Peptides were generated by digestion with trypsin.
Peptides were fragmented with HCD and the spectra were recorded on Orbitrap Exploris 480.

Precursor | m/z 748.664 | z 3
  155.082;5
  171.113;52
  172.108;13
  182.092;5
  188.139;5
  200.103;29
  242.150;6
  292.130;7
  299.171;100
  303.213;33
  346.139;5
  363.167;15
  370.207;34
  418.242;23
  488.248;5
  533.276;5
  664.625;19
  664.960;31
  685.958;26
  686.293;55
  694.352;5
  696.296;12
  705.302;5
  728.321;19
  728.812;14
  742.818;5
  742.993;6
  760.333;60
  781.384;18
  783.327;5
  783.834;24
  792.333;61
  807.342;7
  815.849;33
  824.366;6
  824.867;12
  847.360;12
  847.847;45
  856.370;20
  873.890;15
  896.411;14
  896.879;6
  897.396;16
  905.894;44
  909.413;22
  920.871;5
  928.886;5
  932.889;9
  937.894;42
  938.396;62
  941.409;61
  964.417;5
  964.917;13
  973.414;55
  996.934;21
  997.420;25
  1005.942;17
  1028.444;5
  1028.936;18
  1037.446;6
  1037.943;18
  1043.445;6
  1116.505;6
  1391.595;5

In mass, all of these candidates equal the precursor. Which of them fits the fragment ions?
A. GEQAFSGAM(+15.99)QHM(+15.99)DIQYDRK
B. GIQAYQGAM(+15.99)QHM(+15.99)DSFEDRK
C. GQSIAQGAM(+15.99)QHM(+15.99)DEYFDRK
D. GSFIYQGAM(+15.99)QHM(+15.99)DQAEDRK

The peptide is GIQAYQGAM(+15.99)QHM(+15.99)DSFEDRK (B).

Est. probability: 99%
Annotated peaks:
m/z 299.171: b(3)
m/z 938.396: y(15)^2 M+1
m/z 941.409: y(16)-64^2
m/z 792.333: y(13)^2
m/z 760.333: y(13)-64^2
m/z 973.414: y(16)^2
m/z 171.113: b(2)
m/z 847.847: y(14)-17^2
m/z 905.894: y(15)-64^2
m/z 937.894: y(15)^2
m/z 370.207: b(4)
m/z 303.213: y(2)
m/z 200.103: internal-QA
m/z 418.242: y(3)
m/z 856.370: y(14)^2
m/z 781.384: y(6)
m/z 1028.936: y(17)-17^2
m/z 363.167: internal-QAY
m/z 896.411: y(7)
m/z 172.108: internal-QA-28
m/z 847.360: y(14)-18^2
m/z 824.867: y(14)-64^2 M+1
m/z 292.130: internal-YQ
m/z 824.366: y(14)-64^2
m/z 242.150: internal-IQ
m/z 1037.446: y(17)^2
m/z 742.993: p-17^3
m/z 1043.445: y(8)
m/z 1116.505: y(9)-64
m/z 783.327: y(13)-18^2
m/z 1391.595: y(11)-64
m/z 694.352: y(5)
m/z 928.886: y(15)-18^2
m/z 533.276: b(5)
m/z 1028.444: y(17)-18^2